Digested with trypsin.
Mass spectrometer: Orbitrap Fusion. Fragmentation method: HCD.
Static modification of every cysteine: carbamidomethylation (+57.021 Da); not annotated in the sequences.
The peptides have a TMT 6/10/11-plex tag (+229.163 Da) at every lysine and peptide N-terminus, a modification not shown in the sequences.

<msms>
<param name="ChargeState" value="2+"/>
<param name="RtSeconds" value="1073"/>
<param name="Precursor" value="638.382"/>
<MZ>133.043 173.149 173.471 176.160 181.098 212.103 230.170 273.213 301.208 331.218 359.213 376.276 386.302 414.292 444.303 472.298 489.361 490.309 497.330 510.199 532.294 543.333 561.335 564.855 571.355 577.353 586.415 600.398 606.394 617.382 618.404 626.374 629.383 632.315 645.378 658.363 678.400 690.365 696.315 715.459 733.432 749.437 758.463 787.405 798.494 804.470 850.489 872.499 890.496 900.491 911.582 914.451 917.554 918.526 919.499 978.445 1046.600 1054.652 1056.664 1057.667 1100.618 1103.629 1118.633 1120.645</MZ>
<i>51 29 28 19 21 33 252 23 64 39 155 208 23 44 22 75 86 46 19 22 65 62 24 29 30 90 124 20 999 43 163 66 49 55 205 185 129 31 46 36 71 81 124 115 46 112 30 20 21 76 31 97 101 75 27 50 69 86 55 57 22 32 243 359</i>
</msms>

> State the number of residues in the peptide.
7 residues in total.

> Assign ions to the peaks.
y1 (376.28), y2 (489.36), y3 (618.40), y4 (733.43), y5 (804.47), y6 (917.55), b1 (359.21), b2 (472.30), b3 (543.33), b4 (658.36), b5 (787.41), b6 (900.49), y3-18 (600.40), a1 (331.22), a2 (444.30), a6 (872.50), p-18^2+ (629.38), whole tag (230.17)

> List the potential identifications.
#1 EIADEIK | 99%

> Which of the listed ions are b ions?
b1, b2, b3, b4, b5 and b6.

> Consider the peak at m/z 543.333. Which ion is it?
mz=543.333; ion=b3; description=the first 3 residues (EIA), charge 1+

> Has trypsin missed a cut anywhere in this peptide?
None present.

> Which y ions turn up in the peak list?
y1, y2, y3, y4, y5 and y6.